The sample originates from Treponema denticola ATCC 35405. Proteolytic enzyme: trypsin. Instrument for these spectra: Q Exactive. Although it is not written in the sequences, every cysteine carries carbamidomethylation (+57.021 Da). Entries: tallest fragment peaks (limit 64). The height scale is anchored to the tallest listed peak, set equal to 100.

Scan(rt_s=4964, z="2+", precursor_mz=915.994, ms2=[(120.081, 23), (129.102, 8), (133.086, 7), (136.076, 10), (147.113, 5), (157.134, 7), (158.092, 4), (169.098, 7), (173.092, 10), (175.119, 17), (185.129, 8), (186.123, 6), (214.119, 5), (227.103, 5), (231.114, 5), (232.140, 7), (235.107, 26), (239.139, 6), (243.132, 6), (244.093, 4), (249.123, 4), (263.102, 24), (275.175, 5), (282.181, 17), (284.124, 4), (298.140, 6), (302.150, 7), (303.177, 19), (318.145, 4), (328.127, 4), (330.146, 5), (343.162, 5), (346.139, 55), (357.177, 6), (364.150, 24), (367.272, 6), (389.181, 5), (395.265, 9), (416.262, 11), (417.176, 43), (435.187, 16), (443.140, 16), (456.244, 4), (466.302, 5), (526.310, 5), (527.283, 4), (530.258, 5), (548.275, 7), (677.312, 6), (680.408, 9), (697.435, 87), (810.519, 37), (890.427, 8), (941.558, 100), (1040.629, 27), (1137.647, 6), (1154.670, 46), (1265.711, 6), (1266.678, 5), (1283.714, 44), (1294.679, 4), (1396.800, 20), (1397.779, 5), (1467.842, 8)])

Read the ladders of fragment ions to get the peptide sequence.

The precursor at m/z 915.994 with charge 2+ has a neutral mass of 1829.973 Da.

With water plus a proton (19.018) as the starting point, the y ladder from the C-terminus reads:
y1 175.119: +156.101 = R
y2 232.140: +57.021 = G
y3 303.177: +71.037 = A
y4 416.262: +113.085 = L/I
y? 697.435: +281.173 = an unread stretch
y? 810.519: +113.084 = L/I
y? 941.558: +131.039 = M
y? 1040.629: +99.071 = V
y? 1154.670: +114.041 = N
y? 1283.714: +129.044 = E
y? 1396.800: +113.086 = L/I
y? 1467.842: +71.042 = A
Final y -> MH+: 363.14 = an unread stretch

b series from the N-terminal end, starting value H+ (1.007):
b2 263.102: +262.095 = a gap consistent with D + F, or M + M
b3 364.150: +101.048 = T
b4 435.187: +71.037 = A
b5 548.275: +113.088 = L/I
b6 677.312: +129.037 = E
b8 890.427: +213.115 = a gap consistent with G + R, or N + V

Result: [gap 262.095]TALENVML[gap 281.173]LAGR, incomplete where a mass is shown. Each L may be isoleucine.

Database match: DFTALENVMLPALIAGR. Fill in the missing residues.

- DF: calculated 262.095, observed 262.095
- PAL: calculated 281.174, observed 281.173
Total: 1829.971 Da calculated, 1829.973 Da from the precursor.

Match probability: 0.99
Identified fragments: 120.081 F immonium, 157.134 internal AL-CO, 158.092 y1-NH3, 169.098 internal PA, 173.092 internal TA, 175.119 y1, 185.129 internal AL, 186.123 internal NV-CO, 214.119 internal NV, 231.114 internal VM, 232.140 y2, 235.107 a2, 243.132 internal LE, 244.093 internal EN, 249.123 internal FT, 263.102 b2, 282.181 internal LPA, 303.177 y3, 343.162 internal ENV, 346.139 b3-H2O, 357.177 internal LEN, 364.150 b3, 395.265 internal LPAL, 416.262 y4, 417.176 b4-H2O, 435.187 b4, 456.244 internal LENV, 466.302 internal PALIA, 530.258 b5-H2O, 548.275 b5, 677.312 b6, 680.408 y7-NH3, 697.435 y7, 810.519 y8, 890.427 b8, 941.558 y9, 1040.629 y10, 1137.647 y11-NH3, 1154.670 y11, 1265.711 y12-H2O, 1266.678 y12-NH3, 1283.714 y12, 1396.800 y13, 1467.842 y14